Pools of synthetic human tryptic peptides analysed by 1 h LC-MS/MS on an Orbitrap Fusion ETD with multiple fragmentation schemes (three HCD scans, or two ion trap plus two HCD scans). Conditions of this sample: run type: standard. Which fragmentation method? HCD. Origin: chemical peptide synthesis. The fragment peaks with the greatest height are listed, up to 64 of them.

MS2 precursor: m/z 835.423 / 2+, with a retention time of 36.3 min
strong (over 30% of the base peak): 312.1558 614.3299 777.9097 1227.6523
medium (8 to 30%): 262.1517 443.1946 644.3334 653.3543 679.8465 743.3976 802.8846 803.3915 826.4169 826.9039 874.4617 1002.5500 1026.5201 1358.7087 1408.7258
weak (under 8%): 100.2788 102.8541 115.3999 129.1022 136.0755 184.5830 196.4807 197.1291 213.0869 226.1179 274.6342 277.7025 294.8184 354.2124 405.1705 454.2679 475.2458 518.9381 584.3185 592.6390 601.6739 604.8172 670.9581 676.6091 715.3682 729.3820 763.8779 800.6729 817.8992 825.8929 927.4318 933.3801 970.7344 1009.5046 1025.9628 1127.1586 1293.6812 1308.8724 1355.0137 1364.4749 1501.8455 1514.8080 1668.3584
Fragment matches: 197.1291 -> internal-PV | 213.0869 -> b2 | 226.1179 -> internal-PQ | 262.1517 -> y2 | 312.1558 -> b3 | 354.2124 -> internal-PQK | 443.1946 -> b4 | 584.3185 -> internal-PQKMV | 614.3299 -> y11^2 | 644.3334 -> y6 | 679.8465 -> y12^2 | 729.3820 -> y13^2 | 743.3976 -> y7 | 777.9097 -> y14^2 | 826.4169 -> precursor-H2O^2 | 826.9039 -> precursor-NH3^2 | 874.4617 -> y8 | 927.4318 -> b8 | 1002.5500 -> y9 | 1009.5046 -> b9-NH3 | 1026.5201 -> b9 | 1227.6523 -> y11 | 1293.6812 -> b12 | 1358.7087 -> y12
Best match: DPVMPQKMVPLGDSR (0.99)
Mods: none
Calculated monoisotopic mass: 1668.8327 Da
Matched intensity: 73%
Cleavages seen: 10 of 14
Neutral mass: 1668.831 Da